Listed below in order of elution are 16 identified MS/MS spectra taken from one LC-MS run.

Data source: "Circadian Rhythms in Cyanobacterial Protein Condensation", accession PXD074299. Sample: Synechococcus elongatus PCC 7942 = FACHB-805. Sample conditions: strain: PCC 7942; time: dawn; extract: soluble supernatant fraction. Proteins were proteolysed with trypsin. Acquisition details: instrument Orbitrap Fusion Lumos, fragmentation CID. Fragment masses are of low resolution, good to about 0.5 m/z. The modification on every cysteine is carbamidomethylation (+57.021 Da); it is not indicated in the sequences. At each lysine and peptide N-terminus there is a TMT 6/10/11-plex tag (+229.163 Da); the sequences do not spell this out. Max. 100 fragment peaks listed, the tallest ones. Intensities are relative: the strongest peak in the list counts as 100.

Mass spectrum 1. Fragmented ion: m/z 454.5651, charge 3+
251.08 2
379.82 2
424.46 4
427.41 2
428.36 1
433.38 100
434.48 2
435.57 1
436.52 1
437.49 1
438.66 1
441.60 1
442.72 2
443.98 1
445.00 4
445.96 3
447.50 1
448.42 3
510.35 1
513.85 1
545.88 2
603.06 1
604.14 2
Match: RDQEGGM[Oxidation]APR
Estimated probability: 0.90
Fragment ions: b2++ 251.08, b8++ 545.88

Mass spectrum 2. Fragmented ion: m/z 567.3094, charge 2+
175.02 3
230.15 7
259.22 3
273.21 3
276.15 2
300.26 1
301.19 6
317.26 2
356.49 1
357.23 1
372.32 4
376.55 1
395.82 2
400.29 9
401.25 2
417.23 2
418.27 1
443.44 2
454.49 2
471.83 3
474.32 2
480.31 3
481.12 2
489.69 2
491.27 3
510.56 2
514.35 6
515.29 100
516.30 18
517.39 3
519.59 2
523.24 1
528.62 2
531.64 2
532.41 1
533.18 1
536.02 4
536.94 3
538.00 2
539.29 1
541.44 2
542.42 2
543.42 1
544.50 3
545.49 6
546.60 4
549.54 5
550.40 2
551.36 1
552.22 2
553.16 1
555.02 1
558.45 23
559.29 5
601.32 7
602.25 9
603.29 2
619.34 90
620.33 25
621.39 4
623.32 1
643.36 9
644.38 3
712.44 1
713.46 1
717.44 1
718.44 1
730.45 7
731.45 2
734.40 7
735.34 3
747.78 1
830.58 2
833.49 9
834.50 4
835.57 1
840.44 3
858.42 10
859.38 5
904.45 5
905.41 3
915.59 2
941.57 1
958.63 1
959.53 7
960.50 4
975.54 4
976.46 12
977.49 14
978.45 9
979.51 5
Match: AVDQSQTR
Estimated probability: 0.99
Fragment ions: y1 175.02, y2-NH3 259.22, a1 273.21, y2 276.15, b1 301.19, a2 372.32, b2 400.29, b2 isotope 401.25, y4 491.27, b3 515.29, b3 isotope 516.30, precursor-H2O++ 558.45, y5-H2O 601.32, y5-NH3 602.25, y5-NH3 isotope 603.29, y5 619.34, y5 isotope 620.33, b4 643.36, b4 isotope 644.38, b5 730.45, b5 isotope 731.45, y6 734.40, y6 isotope 735.34, y7 833.49, y7 isotope 834.50, b6-H2O 840.44, b6 858.42, b6 isotope 859.38, b7 959.53, b7 isotope 960.50

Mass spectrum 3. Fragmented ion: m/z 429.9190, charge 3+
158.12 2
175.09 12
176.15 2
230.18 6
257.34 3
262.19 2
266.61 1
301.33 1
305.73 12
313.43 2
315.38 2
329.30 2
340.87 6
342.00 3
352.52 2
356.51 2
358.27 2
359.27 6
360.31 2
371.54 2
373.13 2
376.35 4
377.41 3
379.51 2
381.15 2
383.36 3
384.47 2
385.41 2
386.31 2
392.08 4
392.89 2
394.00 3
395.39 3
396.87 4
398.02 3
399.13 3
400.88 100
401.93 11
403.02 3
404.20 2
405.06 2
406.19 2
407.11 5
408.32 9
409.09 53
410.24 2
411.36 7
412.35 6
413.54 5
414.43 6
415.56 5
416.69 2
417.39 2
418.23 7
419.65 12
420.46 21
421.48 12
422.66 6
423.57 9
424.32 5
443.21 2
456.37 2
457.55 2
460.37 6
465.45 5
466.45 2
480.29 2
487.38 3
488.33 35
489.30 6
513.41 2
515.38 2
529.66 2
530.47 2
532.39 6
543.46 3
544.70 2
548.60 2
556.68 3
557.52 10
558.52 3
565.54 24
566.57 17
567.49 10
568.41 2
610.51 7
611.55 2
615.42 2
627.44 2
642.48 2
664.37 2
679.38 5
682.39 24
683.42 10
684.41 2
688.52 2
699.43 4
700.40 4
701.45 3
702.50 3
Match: EEPGNKR
Estimated probability: 0.99
Fragment ions: y1 175.09, b1 359.27, y5++ 400.88, b2 488.33, b2 isotope 489.30, y2 532.39, b6++ 557.52

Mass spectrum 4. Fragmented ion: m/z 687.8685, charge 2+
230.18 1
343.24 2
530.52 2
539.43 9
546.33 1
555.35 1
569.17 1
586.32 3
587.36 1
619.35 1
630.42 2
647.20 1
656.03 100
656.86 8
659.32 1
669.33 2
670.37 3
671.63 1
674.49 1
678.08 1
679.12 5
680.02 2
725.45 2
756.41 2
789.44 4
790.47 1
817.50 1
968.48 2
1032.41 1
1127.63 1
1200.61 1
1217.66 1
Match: IM[Oxidation]EAVPANER
Estimated probability: 0.90
Fragment ions: y5 586.32, y5 isotope 587.36, precursor-H2O++ 679.12, b5 789.44, b5 isotope 790.47, b9 1200.61

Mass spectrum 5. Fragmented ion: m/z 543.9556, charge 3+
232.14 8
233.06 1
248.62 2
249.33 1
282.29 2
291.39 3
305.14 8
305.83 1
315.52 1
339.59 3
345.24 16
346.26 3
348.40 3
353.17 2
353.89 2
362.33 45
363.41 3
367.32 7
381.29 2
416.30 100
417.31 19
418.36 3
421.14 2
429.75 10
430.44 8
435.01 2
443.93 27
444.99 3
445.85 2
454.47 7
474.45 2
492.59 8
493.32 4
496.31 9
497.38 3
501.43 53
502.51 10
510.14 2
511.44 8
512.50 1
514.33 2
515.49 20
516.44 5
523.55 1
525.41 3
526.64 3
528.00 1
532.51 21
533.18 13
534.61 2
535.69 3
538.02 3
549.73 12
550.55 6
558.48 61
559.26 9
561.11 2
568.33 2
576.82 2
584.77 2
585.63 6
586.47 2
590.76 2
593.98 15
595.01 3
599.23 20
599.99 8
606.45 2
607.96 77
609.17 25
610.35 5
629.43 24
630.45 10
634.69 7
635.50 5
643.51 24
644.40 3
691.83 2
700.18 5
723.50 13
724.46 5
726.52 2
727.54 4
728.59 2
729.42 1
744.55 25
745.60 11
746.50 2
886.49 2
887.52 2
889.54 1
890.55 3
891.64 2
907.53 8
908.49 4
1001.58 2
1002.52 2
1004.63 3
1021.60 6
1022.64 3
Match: HELNYDNVALGR
Estimated probability: 0.99
Fragment ions: y2 232.14, y3 345.24, b4++ 362.33, b1 367.32, y4 416.30, y4 isotope 417.31, b5++ 443.93, y8++ 454.47, b2 496.31, b6++ 501.43, y9++ 511.44, y5 515.49, y5 isotope 516.44, b7++ 558.48, b8++ 607.96, y6 629.43, y6 isotope 630.45, b9++ 643.51, b4 723.50, b4 isotope 724.46, y7 744.55, y7 isotope 745.60, y8 907.53, y8 isotope 908.49, b6 1001.58, b6 isotope 1002.52, y9 1021.60, y9 isotope 1022.64

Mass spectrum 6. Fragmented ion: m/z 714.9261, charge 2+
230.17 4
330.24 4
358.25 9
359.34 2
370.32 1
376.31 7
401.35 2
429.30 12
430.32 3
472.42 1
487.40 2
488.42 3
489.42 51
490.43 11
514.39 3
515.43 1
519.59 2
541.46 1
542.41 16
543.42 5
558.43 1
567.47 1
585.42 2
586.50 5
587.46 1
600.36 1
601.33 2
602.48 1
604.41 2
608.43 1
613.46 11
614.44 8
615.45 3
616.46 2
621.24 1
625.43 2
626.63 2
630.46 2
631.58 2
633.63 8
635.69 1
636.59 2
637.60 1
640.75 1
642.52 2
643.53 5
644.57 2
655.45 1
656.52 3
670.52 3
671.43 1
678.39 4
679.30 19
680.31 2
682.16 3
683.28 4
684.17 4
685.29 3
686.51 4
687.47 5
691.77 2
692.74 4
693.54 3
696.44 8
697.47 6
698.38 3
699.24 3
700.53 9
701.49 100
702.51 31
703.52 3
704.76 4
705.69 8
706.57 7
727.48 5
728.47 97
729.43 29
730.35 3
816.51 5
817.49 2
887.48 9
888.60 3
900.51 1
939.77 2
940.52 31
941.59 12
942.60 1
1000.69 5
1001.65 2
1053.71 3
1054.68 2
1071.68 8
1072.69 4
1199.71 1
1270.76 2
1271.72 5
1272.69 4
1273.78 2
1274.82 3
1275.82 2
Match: QAIADPDLK
Estimated probability: 0.99
Fragment ions: a1 330.24, b1 358.25, y1 376.31, b2 429.30, b2 isotope 430.32, y2 489.42, y2 isotope 490.43, a3 514.39, b3 542.41, b3 isotope 543.42, y3-H2O 586.50, b4 613.46, a5 700.53, y4 701.49, y4 isotope 702.51, precursor-H2O++ 705.69, b5 728.47, b5 isotope 729.43, y5 816.51, y5 isotope 817.49, y6 887.48, y6 isotope 888.60, b7 940.52, b7 isotope 941.59, y7 1000.69, y7 isotope 1001.65, y8 1071.68, y8 isotope 1072.69

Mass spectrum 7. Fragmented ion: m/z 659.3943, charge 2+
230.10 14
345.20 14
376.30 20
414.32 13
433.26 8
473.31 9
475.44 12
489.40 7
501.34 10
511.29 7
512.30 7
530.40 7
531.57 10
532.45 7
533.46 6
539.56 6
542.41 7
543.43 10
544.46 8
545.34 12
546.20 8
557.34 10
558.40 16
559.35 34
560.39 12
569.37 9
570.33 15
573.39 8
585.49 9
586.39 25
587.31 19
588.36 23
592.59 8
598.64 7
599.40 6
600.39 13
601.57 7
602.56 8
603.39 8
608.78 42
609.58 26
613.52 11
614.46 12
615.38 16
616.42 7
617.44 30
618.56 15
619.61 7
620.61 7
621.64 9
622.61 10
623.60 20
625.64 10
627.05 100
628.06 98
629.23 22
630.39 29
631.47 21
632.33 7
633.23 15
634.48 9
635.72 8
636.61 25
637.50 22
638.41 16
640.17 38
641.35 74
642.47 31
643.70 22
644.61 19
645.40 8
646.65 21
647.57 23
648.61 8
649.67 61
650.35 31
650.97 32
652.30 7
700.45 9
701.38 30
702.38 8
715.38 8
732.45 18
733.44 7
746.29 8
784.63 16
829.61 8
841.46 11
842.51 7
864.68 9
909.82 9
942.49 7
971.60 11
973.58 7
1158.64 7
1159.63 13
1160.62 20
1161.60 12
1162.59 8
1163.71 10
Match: DQIDQLK
Estimated probability: 0.90
Fragment ions: b1 345.20, y1 376.30, b2 473.31, y2 489.40, a3 558.40, b3-NH3 569.37, b3 586.39, y3-NH3 600.39, y3 617.44, y3 isotope 618.56, precursor-H2O++ 650.35, b4 701.38, b4 isotope 702.38, y4 732.45, y4 isotope 733.44, b5 829.61, b6 942.49, y6 973.58

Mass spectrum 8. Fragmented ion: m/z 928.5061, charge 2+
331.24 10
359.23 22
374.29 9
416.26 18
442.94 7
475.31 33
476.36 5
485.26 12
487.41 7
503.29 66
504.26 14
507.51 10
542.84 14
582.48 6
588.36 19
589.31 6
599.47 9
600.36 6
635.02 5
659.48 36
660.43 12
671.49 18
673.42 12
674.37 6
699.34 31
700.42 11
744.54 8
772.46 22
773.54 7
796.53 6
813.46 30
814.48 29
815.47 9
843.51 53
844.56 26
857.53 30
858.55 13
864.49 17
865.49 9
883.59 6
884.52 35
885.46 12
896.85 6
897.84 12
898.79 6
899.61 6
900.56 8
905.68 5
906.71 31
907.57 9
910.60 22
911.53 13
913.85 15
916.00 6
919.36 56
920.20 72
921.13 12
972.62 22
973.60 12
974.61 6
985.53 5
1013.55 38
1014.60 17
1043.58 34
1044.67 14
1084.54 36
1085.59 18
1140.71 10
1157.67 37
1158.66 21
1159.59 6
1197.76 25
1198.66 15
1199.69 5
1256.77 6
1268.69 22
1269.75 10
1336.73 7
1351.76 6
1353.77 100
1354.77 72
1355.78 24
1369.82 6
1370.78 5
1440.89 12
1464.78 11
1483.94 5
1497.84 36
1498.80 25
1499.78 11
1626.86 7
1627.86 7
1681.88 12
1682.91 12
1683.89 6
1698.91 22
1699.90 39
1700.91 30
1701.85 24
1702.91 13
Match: EGSPVNAEAIATIAQR
Estimated probability: 0.99
Fragment ions: a1 331.24, b1 359.23, y3 374.29, b2 416.26, a3 475.31, b3-H2O 485.26, y4 487.41, b3 503.29, b3 isotope 504.26, y5 588.36, y5 isotope 589.31, b4 600.36, y6 659.48, y6 isotope 660.43, a5 671.49, b5 699.34, b5 isotope 700.42, y7 772.46, y7 isotope 773.54, b6-NH3 796.53, b6 813.46, y8 843.51, y8 isotope 844.56, b7 884.52, b7 isotope 885.46, precursor-H2O++ 919.36, y9 972.62, y9 isotope 973.60, a8 985.53, b8 1013.55, b8 isotope 1014.60, y10 1043.58, y10 isotope 1044.67, b9 1084.54, b9 isotope 1085.59, y11 1157.67, y11 isotope 1158.66, b10 1197.76, b10 isotope 1198.66, y12 1256.77, b11 1268.69, b11 isotope 1269.75, y13-NH3 1336.73, b12-H2O 1351.76, y13 1353.77, y13 isotope 1354.77, b12 1369.82, b12 isotope 1370.78, y14 1440.89, b13-H2O 1464.78, y15 1497.84, y15 isotope 1498.80, b15 1681.88, b15 isotope 1682.91

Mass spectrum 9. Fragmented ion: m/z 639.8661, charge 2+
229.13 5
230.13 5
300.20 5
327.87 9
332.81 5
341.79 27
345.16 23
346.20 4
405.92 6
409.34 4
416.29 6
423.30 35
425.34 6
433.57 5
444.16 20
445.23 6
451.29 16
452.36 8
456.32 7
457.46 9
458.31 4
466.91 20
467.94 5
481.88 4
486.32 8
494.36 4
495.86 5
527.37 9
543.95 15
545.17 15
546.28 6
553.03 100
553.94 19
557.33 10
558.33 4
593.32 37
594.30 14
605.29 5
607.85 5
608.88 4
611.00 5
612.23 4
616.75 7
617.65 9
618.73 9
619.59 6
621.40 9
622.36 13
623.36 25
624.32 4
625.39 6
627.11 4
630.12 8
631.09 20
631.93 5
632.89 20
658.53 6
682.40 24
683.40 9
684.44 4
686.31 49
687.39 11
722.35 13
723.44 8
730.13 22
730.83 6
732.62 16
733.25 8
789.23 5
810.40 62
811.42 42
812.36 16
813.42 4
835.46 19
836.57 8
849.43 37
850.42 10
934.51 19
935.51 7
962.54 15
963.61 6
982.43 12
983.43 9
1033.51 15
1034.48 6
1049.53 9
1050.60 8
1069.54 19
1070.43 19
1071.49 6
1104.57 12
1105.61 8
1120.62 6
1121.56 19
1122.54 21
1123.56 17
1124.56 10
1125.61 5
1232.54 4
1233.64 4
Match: DVIEYIAAR
Estimated probability: 0.99
Fragment ions: y2-NH3 229.13, y3-NH3 300.20, b1 345.16, a2 416.29, b2 444.16, b2 isotope 445.23, b3 557.33, b3 isotope 558.33, y5 593.32, y5 isotope 594.30, precursor-H2O++ 631.09, b4 686.31, b4 isotope 687.39, y6 722.35, y6 isotope 723.44, y7 835.46, y7 isotope 836.57, b5 849.43, b5 isotope 850.42, y8 934.51, y8 isotope 935.51, b6 962.54, b6 isotope 963.61, b7 1033.51, b7 isotope 1034.48, b8 1104.57, b8 isotope 1105.61

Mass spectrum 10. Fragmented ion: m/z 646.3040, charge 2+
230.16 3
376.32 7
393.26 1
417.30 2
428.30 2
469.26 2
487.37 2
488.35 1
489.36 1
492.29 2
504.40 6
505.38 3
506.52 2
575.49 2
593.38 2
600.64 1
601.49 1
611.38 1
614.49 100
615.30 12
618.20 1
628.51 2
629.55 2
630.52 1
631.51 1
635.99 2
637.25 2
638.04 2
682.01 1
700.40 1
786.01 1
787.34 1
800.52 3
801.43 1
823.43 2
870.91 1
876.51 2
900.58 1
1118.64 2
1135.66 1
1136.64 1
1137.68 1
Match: M[Oxidation]DAMEFFR
Estimated probability: 0.90
Fragment ions: y6 800.52, y6 isotope 801.43

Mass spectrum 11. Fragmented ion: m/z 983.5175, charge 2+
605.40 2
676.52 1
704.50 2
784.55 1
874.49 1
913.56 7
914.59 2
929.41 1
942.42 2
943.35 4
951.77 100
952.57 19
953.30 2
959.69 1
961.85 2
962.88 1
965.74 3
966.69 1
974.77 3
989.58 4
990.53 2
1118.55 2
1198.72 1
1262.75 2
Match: FGGNVGLDEAQIM[Oxidation]TLR
Estimated probability: 0.90
Fragment ions: b5 704.50, precursor-H2O++ 974.77, b8 989.58, b8 isotope 990.53

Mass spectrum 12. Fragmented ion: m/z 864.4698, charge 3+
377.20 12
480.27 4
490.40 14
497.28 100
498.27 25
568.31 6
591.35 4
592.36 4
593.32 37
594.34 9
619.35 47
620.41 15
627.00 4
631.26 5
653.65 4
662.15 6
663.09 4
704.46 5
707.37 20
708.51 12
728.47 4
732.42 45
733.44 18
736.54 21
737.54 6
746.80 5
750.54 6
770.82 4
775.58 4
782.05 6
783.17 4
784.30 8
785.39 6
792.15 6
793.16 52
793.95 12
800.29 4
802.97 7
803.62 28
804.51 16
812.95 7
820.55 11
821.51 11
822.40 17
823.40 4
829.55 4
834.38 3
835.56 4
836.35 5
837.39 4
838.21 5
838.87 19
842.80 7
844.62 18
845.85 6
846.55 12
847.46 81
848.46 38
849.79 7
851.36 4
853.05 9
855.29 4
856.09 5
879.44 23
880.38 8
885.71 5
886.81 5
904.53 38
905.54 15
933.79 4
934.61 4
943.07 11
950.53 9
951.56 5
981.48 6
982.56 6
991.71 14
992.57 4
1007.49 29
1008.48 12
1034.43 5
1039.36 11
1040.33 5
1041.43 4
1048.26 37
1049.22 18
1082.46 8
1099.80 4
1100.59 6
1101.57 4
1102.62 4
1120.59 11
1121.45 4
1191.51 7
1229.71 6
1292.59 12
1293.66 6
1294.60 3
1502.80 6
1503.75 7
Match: YSLPITPVENQLGAGDPLPPQR
Estimated probability: 0.99
Fragment ions: y4 497.28, y4 isotope 498.27, b3 593.32, b3 isotope 594.34, y6 707.37, y6 isotope 708.51, b11++ 736.54, b12++ 793.16, y7 822.40, y7 isotope 823.40, y16++ 844.62, y8 879.44, y8 isotope 880.38, b6 904.53, b6 isotope 905.54, y9 950.53, b17++ 991.71, y10 1007.49, y10 isotope 1008.48, b18++ 1048.26, b8 1100.59, b8 isotope 1101.57, y11 1120.59, y11 isotope 1121.45, b9 1229.71

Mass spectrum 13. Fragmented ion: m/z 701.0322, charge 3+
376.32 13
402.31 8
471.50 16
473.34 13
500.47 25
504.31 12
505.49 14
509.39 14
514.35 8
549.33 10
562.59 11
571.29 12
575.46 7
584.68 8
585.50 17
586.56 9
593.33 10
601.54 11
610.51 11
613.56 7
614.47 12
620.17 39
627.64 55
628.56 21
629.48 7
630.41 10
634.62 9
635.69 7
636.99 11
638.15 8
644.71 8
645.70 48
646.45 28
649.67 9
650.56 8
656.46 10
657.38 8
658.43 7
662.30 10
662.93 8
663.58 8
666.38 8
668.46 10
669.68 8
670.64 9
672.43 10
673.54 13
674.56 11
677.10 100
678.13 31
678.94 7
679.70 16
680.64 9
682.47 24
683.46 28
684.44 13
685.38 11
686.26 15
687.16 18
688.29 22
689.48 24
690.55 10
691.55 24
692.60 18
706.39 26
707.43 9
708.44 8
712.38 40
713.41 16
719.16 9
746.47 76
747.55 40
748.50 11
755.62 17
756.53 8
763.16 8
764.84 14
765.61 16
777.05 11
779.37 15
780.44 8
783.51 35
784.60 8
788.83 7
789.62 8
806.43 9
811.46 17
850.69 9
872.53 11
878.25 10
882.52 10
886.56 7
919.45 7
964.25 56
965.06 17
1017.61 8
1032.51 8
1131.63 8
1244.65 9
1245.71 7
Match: YAEIPTISDAVYM[Oxidation]QVR
Estimated probability: 0.90
Fragment ions: y3 402.31, y4 549.33, b3-H2O 575.46, b3 593.33, b9++ 610.51, b10++ 645.70, b4 706.39, b4 isotope 707.43, y5 712.38, y5 isotope 713.41, b12++ 777.05, y6 811.46, b13++ 850.69, y7 882.52, b6-H2O 886.56, b15++ 964.25, b7 1017.61

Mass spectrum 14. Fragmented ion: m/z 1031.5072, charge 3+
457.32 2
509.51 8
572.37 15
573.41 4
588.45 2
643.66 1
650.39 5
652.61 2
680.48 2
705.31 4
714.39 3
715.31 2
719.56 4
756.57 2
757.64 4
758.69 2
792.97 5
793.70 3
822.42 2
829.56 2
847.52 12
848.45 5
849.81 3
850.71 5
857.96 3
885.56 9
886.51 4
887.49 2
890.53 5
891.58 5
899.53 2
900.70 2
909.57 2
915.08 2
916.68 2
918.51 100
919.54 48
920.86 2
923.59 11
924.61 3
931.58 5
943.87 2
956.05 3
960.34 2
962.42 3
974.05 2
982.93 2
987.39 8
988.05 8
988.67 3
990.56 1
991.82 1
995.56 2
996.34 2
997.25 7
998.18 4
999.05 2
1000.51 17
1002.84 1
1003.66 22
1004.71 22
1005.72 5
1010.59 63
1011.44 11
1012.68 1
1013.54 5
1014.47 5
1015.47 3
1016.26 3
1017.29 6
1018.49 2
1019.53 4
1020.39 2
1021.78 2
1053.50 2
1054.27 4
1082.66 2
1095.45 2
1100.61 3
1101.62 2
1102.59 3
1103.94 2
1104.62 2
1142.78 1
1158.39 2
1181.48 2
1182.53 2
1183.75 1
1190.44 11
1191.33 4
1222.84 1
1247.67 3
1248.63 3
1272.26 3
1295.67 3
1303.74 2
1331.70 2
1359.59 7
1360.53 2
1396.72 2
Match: QQYRPDQASPIANFFLTGDYTM[Oxidation]QR
Estimated probability: 0.99
Fragment ions: b6++ 509.51, y5 714.39, y5 isotope 715.31, b12++ 792.97, b5-NH3 885.56, b14++ 923.59, y8 987.39, b15++ 997.25, b6-NH3 1000.51, y9 1100.61, y9 isotope 1101.62, b19++ 1190.44, y10 1247.67, y10 isotope 1248.63, b9 1303.74

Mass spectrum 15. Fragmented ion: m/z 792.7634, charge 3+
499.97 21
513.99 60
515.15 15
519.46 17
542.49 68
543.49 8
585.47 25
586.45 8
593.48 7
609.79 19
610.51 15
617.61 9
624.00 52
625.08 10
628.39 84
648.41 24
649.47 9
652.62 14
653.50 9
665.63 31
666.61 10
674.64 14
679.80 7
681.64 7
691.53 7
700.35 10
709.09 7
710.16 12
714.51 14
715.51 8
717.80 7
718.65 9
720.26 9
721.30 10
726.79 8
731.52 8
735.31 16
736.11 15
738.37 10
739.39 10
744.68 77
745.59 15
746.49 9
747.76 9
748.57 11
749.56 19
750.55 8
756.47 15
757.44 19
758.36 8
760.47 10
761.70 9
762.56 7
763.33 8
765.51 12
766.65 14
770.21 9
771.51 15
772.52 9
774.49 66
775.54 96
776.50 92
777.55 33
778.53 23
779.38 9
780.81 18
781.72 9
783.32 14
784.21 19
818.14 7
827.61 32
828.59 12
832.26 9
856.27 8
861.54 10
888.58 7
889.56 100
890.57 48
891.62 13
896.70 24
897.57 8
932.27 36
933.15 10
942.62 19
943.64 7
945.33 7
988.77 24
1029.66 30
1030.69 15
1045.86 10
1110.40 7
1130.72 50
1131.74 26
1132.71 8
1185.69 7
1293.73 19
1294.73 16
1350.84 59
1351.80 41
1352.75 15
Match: AAFEQLHGYTSDLEALLLR
Estimated probability: 0.99
Fragment ions: b7++ 513.99, b3 519.46, b8++ 542.49, y5 585.47, y5 isotope 586.45, b9++ 624.00, b4 648.41, b4 isotope 649.47, b10-H2O++ 665.63, b10++ 674.64, b11-H2O++ 709.09, y6 714.51, b11++ 717.80, y13++ 744.68, b12++ 775.54, y7 827.61, y7 isotope 828.59, b13++ 832.26, a6 861.54, b6 889.56, b6 isotope 890.57, b14++ 896.70, b15++ 932.27, y8 942.62, y8 isotope 943.64, b16++ 988.77, y9 1029.66, y9 isotope 1030.69, y10 1130.72, y10 isotope 1131.74, y11 1293.73, y11 isotope 1294.73, y12 1350.84, y12 isotope 1351.80

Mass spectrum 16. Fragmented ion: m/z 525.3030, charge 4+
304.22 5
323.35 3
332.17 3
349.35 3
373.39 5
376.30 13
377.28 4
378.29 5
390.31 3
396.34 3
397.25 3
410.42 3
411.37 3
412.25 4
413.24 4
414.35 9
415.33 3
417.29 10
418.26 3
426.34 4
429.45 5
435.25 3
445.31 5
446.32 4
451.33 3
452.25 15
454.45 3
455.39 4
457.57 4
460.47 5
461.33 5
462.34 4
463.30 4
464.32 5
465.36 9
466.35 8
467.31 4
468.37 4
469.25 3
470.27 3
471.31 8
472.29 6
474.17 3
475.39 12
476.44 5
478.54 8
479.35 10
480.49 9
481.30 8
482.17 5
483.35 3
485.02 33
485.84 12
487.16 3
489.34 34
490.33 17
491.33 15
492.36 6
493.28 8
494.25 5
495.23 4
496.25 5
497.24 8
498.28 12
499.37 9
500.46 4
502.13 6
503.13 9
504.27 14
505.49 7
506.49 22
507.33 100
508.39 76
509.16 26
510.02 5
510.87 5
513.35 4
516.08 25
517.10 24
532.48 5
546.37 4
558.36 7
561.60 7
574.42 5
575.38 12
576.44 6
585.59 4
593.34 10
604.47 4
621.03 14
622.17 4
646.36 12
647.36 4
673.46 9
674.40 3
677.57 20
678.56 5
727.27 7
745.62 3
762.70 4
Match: HAEYVQVLALVAASLER
Estimated probability: 0.90
Fragment ions: y2 304.22, y3 417.29, y3 isotope 418.26, y9++ 465.36, b6++ 479.35, y4 504.27, y5 575.38, b9++ 621.03, y6 646.36, y6 isotope 647.36, b10++ 677.57